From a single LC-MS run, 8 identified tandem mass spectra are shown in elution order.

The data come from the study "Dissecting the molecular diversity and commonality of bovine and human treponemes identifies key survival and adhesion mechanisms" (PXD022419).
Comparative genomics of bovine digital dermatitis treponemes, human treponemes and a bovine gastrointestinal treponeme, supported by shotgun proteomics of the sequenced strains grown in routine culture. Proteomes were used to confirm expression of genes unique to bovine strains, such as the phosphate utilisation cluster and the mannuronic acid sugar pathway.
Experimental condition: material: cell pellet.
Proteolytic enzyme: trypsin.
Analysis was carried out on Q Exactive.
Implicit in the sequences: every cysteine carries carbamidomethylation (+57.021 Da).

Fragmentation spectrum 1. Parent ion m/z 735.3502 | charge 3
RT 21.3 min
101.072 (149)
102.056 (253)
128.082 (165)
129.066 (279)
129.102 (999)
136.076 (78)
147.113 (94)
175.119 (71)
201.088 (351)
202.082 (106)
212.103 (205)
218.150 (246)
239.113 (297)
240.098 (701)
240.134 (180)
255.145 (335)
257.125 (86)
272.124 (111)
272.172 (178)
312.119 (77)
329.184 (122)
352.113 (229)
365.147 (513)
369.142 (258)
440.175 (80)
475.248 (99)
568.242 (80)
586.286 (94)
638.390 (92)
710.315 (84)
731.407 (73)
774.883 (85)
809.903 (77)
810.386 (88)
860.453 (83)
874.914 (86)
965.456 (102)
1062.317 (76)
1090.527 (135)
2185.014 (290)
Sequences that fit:
1) QQEAEAAEKETEEKQQEAK	fairly confident, 90%
Mods: none | Share of listed intensity explained: 55% | Source protein: P83100 family protein (FUT82_03495, A0AAE6M6X1)
Peaks accounted for:
101.072 a(1)
102.056 Imm-E
129.102 y(1)-H2O
147.113 y(1)
218.150 y(2)
239.113 b(2)-H2O
240.098 b(2)-NH3
257.125 b(2)
272.124 int AEA
329.184 y(3)-H2O
369.142 b(3)-NH3
440.175 b(4)-NH3
475.248 y(4)
568.242 b(5)-H2O
586.286 y(5)-NH3
710.315 b(7)-H2O
731.407 y(6)
809.903 y(14)++
860.453 y(7)
965.456 y(17)-H2O++
1090.527 y(9)

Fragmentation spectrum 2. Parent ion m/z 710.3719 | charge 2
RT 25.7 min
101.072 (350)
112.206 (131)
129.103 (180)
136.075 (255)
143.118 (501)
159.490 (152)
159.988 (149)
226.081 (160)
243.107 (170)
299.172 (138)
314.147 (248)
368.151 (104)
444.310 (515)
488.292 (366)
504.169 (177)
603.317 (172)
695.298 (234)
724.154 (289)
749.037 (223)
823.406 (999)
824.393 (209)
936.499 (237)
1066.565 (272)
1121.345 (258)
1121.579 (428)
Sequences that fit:
1) AVQNAIGYDANRK	fairly confident, 90%
Mods: none | Share of listed intensity explained: 58% | Source protein: Flagellar M-ring protein (fliF, A0A0B7GQF1)
Peaks accounted for:
101.072 Imm-Q
129.103 y(1)-H2O
136.075 Imm-Y
143.118 a(2)
243.107 int QN
299.172 b(3)
314.147 int QNA
488.292 y(4)
603.317 y(5)
823.406 y(7)
936.499 y(8)
1121.579 y(10)

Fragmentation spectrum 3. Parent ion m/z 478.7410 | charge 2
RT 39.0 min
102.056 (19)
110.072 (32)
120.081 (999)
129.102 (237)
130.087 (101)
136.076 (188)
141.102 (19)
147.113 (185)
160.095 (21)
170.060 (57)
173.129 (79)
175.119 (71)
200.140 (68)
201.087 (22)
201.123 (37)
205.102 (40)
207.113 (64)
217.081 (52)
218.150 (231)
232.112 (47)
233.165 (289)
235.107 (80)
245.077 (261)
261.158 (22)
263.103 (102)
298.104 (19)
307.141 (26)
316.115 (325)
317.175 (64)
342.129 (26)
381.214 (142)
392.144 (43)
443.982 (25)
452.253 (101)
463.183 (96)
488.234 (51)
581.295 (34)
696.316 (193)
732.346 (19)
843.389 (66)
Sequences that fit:
1) LFDEAYAK	confident, 99%
Mods: none | Share of listed intensity explained: 87% | Source protein: ribose-phosphate diphosphokinase (prs, A0A0B7GTB7)
Peaks accounted for:
102.056 Imm-E
120.081 Imm-F
129.102 y(1)-H2O
130.087 y(1)-NH3
136.076 Imm-Y
147.113 y(1)
200.140 y(2)-H2O
201.087 int EA
201.123 y(2)-NH3
207.113 int AY-CO
217.081 int DE-CO
218.150 y(2)
233.165 a(2)
235.107 int AY
245.077 int DE
261.158 b(2)
263.103 int FD
298.104 int DEA-H2O
316.115 int DEA
381.214 y(3)
392.144 int FDE
452.253 y(4)
463.183 int FDEA
581.295 y(5)
696.316 y(6)
843.389 y(7)

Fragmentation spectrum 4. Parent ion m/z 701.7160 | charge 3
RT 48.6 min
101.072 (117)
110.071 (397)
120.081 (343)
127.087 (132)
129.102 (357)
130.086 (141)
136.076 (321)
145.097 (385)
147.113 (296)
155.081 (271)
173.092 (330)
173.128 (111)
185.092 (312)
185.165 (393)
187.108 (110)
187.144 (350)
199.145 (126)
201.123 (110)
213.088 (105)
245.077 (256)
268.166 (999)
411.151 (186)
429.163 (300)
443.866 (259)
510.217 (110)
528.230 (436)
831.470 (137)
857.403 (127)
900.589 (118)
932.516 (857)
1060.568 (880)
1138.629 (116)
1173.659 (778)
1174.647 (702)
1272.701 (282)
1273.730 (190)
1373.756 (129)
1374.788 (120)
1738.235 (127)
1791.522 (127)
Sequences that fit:
1) ATIVDETTVLQTENTAIRK	fairly confident, 90%
Mods: none | Share of listed intensity explained: 50% | Source protein: 1-acyl-sn-glycerol-3-phosphate acyltransferase (FUT82_00990, A0A0B7GYV1)
Peaks accounted for:
101.072 Imm-Q
129.102 y(1)-H2O
130.086 y(1)-NH3
145.097 a(2)
147.113 y(1)
155.081 b(2)-H2O
173.092 b(2)
173.128 int TV-CO
201.123 int TV
245.077 int DE
268.166 b(3)-H2O
831.470 y(7)
932.516 y(8)
1060.568 y(9)
1173.659 y(10)

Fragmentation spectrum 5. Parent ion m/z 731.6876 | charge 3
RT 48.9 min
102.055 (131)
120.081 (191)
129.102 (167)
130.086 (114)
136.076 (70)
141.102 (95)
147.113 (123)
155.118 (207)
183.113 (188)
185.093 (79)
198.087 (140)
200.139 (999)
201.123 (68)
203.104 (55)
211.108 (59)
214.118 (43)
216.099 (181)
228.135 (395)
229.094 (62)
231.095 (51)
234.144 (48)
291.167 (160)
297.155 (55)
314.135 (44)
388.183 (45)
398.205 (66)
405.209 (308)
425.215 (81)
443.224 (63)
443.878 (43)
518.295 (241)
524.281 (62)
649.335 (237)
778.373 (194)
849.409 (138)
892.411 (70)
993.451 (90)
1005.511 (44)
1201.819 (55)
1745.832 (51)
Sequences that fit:
1) NINTVTTEVNNGSAEMLNGSK	confident, 99%
Mods: none | Share of listed intensity explained: 82%
Peaks accounted for:
102.055 Imm-E
129.102 y(1)-H2O
130.086 y(1)-NH3
147.113 y(1)
183.113 int TV-H2O
185.093 int TT-H2O
198.087 int NT-H2O
200.139 a(2)
201.123 int TV
203.104 int TT
211.108 b(2)-NH3
214.118 int VN
216.099 int NT
228.135 b(2)
229.094 int NN
231.095 int TE
234.144 y(2)
291.167 y(3)
388.183 y(4)-NH3
405.209 y(4)
425.215 y(8)++
443.224 b(4)
518.295 y(5)
524.281 b(5)-H2O
649.335 y(6)
778.373 y(7)
849.409 y(8)
993.451 y(10)

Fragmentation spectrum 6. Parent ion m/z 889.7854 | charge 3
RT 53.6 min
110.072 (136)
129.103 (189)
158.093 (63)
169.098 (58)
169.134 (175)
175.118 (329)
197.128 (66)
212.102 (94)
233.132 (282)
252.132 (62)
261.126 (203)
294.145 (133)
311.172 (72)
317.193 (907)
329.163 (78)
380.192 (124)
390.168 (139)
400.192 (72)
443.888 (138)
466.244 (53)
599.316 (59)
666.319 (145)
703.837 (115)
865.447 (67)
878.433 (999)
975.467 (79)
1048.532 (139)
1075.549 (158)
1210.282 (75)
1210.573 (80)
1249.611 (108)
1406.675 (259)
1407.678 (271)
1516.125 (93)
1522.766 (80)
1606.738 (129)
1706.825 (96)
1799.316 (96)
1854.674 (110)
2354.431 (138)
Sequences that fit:
1) NPVSVAVSHAVEAPVSEEAKSFAGER	fairly confident, 90%
Mods: none | Share of listed intensity explained: 28% | Source protein: Flagellar filament outer layer protein (flaA, A0A0B7GZY3)
Peaks accounted for:
110.072 Imm-H
158.093 y(1)-NH3
175.118 y(1)
212.102 b(2)
294.145 b(3)-NH3
311.172 b(3)
380.192 b(4)-H2O
666.319 y(6)
703.837 y(13)++
865.447 y(8)
1210.573 y(11)
1406.675 y(13)
1407.678 y(13) M+1
Apparently also in the isolation window: AAWAESNGLPYSVDAAR (2+), giving y(3) 317.193, b(3) 329.163, y(8) 878.433, y(10) 1048.532, y(12) 1249.611

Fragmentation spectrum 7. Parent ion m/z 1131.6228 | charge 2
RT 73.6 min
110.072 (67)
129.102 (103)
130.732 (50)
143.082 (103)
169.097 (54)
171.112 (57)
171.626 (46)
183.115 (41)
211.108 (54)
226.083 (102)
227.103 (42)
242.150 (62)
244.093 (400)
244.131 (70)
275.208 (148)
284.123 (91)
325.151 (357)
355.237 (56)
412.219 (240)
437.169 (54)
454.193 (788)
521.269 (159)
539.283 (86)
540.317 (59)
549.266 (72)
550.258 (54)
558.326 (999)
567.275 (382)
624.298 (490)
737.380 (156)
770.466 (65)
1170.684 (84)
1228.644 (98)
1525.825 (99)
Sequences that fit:
1) [Gln->pyro-Glu]-QVNEIGIAIIGQTGDLVPADKK	fairly confident, 90%
Mods: cyclisation to pyroglutamate on the N-terminus | Share of listed intensity explained: 88% | Source protein: thymidine phosphorylase (FUT82_12420, A0AAE6IV10)
Peaks accounted for:
129.102 y(1)-H2O
169.097 int PA
171.112 int IG
183.115 a(2)
211.108 b(2)
226.083 int NE-H2O
242.150 int GIA
244.093 int NE
244.131 int DK
275.208 y(2)
284.123 int PAD
325.151 b(3)
412.219 int PADK
437.169 b(4)-NH3
454.193 b(4)
539.283 a(5)
540.317 y(5)-H2O
549.266 b(5)-H2O
550.258 b(5)-NH3
558.326 y(5)
567.275 b(5)
624.298 b(6)
737.380 b(7)
770.466 y(7)
1228.644 y(12)

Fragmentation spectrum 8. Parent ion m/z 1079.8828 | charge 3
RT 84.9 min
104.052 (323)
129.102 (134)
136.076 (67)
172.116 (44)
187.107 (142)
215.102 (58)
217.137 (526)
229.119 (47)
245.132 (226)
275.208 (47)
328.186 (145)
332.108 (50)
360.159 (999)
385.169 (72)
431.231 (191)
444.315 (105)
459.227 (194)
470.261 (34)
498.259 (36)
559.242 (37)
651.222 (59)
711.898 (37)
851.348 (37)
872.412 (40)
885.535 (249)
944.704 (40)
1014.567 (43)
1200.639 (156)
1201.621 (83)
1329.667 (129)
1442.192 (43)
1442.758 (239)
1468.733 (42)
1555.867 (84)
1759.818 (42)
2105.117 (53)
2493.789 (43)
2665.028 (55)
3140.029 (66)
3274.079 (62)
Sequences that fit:
1) MLDVISSYSDEVTELLLEGEEPSAELIKK	fairly confident, 90%
Mods: none | Share of listed intensity explained: 81% | Source protein: Elongation factor G (fusA, A0A0B7GWM9)
Peaks accounted for:
104.052 Imm-M
129.102 y(1)-H2O
136.076 Imm-Y
187.107 int DV-CO
215.102 int DV
217.137 a(2)
229.119 int LD
245.132 b(2)
275.208 y(2)
328.186 int LDV
332.108 int SDE
360.159 b(3)
385.169 int EPSA
431.231 a(4)
459.227 b(4)
885.535 y(8)
1014.567 y(9)
1200.639 y(11)
1329.667 y(12)
1442.758 y(13)
1555.867 y(14)